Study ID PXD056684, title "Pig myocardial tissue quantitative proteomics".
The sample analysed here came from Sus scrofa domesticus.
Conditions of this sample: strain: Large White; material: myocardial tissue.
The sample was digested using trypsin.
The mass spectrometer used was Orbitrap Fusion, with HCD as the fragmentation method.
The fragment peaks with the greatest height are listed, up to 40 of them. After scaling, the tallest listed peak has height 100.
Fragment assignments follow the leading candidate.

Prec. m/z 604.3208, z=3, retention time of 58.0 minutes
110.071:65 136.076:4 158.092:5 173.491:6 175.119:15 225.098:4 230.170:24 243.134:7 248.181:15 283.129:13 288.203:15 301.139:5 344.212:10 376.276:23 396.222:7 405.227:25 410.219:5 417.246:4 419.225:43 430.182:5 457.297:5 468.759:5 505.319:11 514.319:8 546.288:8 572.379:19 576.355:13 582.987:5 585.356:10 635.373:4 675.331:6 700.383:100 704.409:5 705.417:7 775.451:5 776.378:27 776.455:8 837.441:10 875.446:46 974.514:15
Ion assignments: {"175.119": "y1 +R", "288.203": "y2 +L", "417.246": "y3 +E", "546.288": "y4 +E", "675.331": "y5 +E", "776.378": "y6 +T", "875.446": "y7 +V", "974.514": "y8 +V", "344.212": "b1 +(+229.16)-N", "457.297": "b2 +L", "514.319": "b3 +G", "585.356": "b4 +A", "700.383": "b5 +D", "837.441": "b6 +H", "419.225": "b6²⁺", "468.759": "b7²⁺ +V", "158.092": "y1-NH3", "410.219": "b6-H2O²⁺", "243.134": "int EL", "110.071": "imm H", "230.170": "intact tag"}
Candidate sequences:
  (+229.16)-NLGADHVVTEEELR (prob. 99%)
Modifications: a TMT 6/10/11-plex tag on the N-terminus; Elemental formula: C74[13C]4H128N21[15N]O27; Monoisotopic mass: 1809.9424 Da; Backbone bonds with an ion: 13 of 13; Measured neutral mass: 1809.941 Da